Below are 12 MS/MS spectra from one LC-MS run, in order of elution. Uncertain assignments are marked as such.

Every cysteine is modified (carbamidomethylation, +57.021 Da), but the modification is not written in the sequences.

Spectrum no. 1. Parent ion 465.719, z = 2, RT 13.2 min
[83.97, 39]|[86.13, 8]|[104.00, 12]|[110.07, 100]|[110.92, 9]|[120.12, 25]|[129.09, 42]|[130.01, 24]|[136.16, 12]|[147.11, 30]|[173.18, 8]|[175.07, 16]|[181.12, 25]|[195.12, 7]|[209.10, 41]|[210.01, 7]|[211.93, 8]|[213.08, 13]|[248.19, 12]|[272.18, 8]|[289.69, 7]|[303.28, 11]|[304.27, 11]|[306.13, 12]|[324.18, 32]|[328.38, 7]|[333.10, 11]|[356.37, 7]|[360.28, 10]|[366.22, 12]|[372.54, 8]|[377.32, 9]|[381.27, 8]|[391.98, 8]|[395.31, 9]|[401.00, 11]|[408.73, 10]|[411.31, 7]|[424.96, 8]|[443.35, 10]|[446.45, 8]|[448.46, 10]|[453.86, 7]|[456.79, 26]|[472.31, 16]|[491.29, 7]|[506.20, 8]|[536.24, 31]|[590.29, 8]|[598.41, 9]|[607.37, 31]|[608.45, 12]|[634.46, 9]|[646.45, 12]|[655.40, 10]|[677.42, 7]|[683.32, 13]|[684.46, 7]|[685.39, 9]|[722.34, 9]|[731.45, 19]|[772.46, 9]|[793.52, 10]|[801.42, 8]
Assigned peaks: nothing assigned
Peptide: no reliable match

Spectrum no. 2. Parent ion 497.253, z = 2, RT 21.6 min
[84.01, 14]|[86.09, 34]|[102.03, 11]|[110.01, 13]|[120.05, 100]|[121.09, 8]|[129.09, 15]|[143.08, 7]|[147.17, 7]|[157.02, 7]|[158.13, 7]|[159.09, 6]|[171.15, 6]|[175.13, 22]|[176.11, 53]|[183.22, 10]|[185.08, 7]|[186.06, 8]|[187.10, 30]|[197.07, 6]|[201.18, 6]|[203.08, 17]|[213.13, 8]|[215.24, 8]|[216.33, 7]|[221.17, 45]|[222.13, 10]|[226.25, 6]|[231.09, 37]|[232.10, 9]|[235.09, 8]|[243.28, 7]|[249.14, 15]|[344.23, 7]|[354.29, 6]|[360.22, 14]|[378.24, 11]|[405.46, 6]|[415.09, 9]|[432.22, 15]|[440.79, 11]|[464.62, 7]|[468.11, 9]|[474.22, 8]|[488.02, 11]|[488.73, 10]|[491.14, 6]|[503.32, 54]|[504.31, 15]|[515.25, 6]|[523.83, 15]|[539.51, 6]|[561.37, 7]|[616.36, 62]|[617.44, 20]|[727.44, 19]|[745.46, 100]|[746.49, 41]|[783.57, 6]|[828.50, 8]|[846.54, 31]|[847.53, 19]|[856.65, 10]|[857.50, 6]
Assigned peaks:
175.13 → y1
432.22 → y3
503.32 → y4
616.36 → y5
745.46 → y6
846.54 → y7
249.14 → b2
378.24 → b3
158.13 → y1-NH3
727.44 → y6-H2O
828.50 → y7-H2O
231.09 → b2-H2O
360.22 → b3-H2O
221.17 → a2
86.09 → imm. L/I
504.31 → y4 isotope
617.44 → y5 isotope
746.49 → y6 isotope
847.53 → y7 isotope
Peptide: FTELAQER
Confidence in the match: 95%
Molecular formula: C43H68N12O15; Explained intensity: 51%; Backbone bonds with an ion: 6 of 7

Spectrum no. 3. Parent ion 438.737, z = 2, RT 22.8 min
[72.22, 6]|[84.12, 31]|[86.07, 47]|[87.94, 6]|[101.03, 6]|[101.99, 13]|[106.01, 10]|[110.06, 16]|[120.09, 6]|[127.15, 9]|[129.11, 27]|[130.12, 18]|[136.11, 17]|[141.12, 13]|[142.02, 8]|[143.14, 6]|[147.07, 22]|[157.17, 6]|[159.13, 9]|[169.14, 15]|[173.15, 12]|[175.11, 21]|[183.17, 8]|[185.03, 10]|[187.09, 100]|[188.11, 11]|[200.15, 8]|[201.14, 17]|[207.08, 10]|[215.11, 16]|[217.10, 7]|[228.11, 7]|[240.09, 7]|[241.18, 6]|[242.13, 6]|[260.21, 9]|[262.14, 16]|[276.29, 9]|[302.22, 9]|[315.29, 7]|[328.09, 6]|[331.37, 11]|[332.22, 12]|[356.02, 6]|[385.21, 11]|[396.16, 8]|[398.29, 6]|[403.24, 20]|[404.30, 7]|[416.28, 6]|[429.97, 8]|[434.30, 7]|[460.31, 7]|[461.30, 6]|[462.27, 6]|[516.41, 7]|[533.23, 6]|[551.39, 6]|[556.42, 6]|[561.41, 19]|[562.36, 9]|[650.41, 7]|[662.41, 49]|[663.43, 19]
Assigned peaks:
147.07 → y1
260.21 → y2
331.37 → y3
460.31 → y4
561.41 → y5
662.41 → y6
215.11 → b2
129.11 → y1-H2O
242.13 → y2-H2O
87.94 → a1
187.09 → a2
72.22 → imm. V
86.07 → imm. L/I
562.36 → y5 isotope
663.43 → y6 isotope
Peptide: DVTTEALK
Confidence in the match: 95%
Molecular formula: C37H65N9O15; Explained intensity: 42%; Backbone bonds with an ion: 6 of 7

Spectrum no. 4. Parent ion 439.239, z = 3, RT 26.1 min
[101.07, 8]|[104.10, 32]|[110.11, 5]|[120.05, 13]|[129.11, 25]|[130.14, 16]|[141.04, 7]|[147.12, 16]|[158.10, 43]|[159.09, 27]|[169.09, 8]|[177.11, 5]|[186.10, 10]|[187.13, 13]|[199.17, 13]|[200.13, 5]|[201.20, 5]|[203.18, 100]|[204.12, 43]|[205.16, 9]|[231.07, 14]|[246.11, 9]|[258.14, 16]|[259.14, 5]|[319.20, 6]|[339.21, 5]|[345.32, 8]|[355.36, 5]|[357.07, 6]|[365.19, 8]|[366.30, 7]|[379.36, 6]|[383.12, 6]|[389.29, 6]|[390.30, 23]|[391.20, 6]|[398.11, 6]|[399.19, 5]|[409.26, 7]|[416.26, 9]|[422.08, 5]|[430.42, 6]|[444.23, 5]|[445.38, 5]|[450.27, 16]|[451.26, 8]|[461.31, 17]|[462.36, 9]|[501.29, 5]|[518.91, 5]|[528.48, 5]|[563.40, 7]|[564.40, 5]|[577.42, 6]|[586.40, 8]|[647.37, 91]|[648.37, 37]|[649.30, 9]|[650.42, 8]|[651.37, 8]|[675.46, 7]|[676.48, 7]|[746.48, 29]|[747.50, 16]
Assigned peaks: nothing assigned
Peptide: unidentified

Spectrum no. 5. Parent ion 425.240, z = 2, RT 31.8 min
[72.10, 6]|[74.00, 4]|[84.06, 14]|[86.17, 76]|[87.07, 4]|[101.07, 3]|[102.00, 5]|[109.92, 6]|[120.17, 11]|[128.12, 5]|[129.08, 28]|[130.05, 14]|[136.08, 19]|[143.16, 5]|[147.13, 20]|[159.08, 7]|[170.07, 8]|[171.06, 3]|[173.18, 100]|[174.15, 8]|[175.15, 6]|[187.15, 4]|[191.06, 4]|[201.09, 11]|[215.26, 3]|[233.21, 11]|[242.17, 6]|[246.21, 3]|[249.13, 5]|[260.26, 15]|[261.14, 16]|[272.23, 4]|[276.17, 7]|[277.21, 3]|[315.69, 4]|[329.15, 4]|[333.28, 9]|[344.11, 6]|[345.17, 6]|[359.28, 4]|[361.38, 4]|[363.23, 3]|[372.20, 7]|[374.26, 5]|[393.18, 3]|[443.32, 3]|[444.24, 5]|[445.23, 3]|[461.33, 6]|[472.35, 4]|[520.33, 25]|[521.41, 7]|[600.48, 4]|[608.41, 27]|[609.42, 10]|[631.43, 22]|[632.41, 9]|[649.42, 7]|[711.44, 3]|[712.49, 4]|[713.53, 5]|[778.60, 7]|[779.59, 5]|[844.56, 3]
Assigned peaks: nothing assigned
Peptide: none found

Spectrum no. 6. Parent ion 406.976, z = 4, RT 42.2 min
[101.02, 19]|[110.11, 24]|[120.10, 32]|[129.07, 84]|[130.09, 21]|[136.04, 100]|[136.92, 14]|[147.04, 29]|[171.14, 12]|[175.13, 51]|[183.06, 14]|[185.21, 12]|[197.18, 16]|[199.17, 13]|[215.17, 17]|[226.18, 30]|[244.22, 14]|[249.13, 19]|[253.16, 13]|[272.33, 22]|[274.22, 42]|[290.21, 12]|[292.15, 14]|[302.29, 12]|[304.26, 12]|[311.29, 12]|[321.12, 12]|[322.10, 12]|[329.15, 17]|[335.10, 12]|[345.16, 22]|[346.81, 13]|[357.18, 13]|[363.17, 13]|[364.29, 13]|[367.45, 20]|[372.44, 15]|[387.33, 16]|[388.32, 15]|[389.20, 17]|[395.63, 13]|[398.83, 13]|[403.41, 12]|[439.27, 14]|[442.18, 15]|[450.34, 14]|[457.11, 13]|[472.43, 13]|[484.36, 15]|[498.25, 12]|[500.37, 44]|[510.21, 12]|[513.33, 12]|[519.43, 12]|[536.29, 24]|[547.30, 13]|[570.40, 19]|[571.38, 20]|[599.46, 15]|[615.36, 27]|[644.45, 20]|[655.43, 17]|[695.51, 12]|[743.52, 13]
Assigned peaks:
175.13 → y1
274.22 → y2
387.33 → y3
500.37 → y4
615.36 → y5
743.52 → y6
372.44 → y6++
292.15 → b2
215.17 → b3++
321.12 → b5++
110.11 → imm. H
136.04 → imm. Y
Peptide: YQHDPQIKDLIVR
Confidence in the match: 98%
Molecular formula: C73H117N21O21; Explained intensity: 30%; Backbone bonds with an ion: 9 of 12

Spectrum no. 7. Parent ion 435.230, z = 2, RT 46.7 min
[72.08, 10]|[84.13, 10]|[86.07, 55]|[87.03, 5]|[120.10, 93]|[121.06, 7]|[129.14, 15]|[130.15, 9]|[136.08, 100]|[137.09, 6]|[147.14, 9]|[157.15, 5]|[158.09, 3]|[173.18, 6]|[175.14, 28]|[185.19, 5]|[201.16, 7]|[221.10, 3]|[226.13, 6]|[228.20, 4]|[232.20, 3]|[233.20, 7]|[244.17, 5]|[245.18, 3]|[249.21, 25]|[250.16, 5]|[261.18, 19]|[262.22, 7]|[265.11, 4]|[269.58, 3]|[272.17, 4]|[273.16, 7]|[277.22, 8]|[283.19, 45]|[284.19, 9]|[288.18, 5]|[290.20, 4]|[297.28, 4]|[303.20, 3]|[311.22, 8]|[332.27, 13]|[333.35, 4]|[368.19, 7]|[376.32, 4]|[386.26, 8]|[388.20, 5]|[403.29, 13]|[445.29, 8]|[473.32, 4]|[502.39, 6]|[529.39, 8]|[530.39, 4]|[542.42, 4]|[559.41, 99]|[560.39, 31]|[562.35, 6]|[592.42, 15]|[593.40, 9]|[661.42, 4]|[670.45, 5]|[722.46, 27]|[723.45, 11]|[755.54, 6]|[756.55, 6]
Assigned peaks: nothing assigned
Peptide: no confident match

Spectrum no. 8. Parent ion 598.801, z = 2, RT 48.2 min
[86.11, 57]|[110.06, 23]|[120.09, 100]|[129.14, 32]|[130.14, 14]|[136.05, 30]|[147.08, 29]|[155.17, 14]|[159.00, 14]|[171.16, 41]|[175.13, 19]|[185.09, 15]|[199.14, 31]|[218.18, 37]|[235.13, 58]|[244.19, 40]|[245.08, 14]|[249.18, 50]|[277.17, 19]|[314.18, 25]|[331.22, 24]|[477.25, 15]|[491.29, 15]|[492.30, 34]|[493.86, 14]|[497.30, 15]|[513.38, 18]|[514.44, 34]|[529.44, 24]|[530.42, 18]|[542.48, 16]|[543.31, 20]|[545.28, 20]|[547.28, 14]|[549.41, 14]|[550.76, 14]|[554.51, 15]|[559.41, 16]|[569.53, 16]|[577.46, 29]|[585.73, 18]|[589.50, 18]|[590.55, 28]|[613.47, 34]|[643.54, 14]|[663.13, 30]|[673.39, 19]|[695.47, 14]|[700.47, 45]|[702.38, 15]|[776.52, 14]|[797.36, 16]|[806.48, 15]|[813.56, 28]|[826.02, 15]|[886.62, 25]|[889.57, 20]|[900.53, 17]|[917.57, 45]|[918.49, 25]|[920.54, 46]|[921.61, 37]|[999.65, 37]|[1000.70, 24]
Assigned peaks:
147.08 → y1
218.18 → y2
331.22 → y3
577.46 → y5
806.48 → y7
920.54 → y8
277.17 → b2
129.14 → y1-H2O
314.18 → y3-NH3
249.18 → a2
477.25 → a4
86.11 → imm. L/I
Peptide: FENNDFVIAK
Confidence in the match: 85%
Molecular formula: C55H81N13O17; Explained intensity: 23%; Backbone bonds with an ion: 6 of 9

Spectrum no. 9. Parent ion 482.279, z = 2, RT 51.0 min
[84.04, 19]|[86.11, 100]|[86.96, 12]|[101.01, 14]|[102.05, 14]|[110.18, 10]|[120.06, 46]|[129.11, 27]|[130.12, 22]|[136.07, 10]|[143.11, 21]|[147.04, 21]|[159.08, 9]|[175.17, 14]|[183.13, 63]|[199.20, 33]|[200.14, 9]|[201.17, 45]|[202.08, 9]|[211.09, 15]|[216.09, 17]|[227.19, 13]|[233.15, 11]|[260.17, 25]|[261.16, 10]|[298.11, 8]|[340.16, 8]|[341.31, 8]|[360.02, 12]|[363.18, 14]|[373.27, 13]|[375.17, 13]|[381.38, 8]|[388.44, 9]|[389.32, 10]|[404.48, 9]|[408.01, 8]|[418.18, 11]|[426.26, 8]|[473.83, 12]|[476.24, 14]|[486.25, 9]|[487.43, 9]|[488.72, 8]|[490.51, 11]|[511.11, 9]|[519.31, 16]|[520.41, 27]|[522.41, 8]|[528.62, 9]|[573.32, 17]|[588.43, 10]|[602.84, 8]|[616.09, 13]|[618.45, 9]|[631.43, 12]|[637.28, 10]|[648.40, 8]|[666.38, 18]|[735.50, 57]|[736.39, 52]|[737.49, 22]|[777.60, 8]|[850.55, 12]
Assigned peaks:
147.04 → y1
260.17 → y2
373.27 → y3
520.41 → y4
648.40 → y5
735.50 → y6
129.11 → y1-H2O
631.43 → y5-NH3
211.09 → b2-H2O
298.11 → b3-H2O
426.26 → b4-H2O
573.32 → b5-H2O
201.17 → a2
86.11 → imm. L/I
120.06 → imm. F
Peptide: EVSQFLLK
Confidence in the match: 99%
Molecular formula: C45H74N10O13; Explained intensity: 38%; Backbone bonds with an ion: 6 of 7

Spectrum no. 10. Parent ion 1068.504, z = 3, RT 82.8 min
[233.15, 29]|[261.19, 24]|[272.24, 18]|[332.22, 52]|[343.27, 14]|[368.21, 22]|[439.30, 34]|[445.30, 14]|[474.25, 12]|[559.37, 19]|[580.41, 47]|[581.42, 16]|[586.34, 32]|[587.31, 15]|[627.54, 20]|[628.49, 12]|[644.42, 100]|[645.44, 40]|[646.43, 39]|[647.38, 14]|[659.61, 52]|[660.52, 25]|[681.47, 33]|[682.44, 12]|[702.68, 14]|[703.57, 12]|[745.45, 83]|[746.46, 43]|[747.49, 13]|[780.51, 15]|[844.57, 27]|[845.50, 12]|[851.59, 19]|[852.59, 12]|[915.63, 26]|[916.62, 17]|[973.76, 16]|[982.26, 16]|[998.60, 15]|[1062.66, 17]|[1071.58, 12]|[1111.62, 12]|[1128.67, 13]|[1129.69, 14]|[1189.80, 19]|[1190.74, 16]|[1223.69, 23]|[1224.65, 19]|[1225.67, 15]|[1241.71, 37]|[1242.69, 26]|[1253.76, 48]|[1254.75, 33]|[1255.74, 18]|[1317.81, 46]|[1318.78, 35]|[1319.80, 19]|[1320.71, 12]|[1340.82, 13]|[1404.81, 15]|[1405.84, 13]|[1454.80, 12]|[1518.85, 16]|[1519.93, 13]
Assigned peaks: nothing assigned
Peptide: no confident match

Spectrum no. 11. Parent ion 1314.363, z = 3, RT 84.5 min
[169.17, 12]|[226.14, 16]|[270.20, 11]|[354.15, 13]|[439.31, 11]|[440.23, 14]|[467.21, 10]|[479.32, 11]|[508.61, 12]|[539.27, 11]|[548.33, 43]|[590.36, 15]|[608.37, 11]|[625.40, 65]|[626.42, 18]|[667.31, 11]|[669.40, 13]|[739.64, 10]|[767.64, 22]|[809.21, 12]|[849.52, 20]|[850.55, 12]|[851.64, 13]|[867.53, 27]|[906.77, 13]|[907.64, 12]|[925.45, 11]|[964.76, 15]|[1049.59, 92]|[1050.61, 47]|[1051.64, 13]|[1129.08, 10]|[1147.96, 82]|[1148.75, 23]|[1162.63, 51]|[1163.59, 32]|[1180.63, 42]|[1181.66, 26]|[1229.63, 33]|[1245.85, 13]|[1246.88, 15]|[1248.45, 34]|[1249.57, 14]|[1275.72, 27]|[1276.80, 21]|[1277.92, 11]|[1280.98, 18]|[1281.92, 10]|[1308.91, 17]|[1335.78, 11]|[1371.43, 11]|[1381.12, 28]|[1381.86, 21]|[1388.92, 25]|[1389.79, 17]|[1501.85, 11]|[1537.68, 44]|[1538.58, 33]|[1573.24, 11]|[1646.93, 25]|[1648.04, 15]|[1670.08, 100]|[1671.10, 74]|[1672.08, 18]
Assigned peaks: nothing assigned
Peptide: not identified

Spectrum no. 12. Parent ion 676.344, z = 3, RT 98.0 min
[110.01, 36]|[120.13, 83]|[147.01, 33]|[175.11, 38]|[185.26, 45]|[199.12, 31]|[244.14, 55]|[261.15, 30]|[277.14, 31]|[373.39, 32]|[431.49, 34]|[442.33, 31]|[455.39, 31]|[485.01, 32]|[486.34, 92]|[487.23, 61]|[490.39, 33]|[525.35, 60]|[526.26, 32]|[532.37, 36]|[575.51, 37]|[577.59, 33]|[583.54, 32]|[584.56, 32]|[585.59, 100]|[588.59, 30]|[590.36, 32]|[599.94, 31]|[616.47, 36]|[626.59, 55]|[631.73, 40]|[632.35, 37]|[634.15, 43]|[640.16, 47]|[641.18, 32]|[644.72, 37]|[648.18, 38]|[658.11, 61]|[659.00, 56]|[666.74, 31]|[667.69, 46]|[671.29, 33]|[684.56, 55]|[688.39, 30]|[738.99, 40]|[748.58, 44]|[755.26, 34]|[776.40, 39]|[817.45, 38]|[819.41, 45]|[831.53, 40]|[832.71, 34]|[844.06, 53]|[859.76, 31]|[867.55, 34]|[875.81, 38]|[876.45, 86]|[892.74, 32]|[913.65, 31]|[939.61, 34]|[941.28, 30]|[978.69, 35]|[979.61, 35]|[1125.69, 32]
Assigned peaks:
175.11 → y1
486.34 → y4
684.56 → y6
831.53 → y7
978.69 → y8
1125.69 → y9
631.73 → y10++
277.14 → b2
525.35 → b8++
876.45 → b14++ or y14++
110.01 → imm. H
120.13 → imm. F
Peptide: M(ox)EDLIFHM(ox)FFVVPLTR
Confidence in the match: 95%
Molecular formula: C95H143N21O24S2; Explained intensity: 24%; Backbone bonds with an ion: 8 of 15

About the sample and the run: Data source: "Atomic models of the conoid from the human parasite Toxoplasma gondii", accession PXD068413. The origin of the sample is Toxoplasma gondii. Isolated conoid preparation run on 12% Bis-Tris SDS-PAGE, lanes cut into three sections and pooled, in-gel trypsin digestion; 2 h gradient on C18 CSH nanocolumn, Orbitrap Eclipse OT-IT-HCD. The digestion used trypsin. Analysis was carried out on Orbitrap Eclipse. Fragment masses are of low resolution, good to about 0.5 m/z.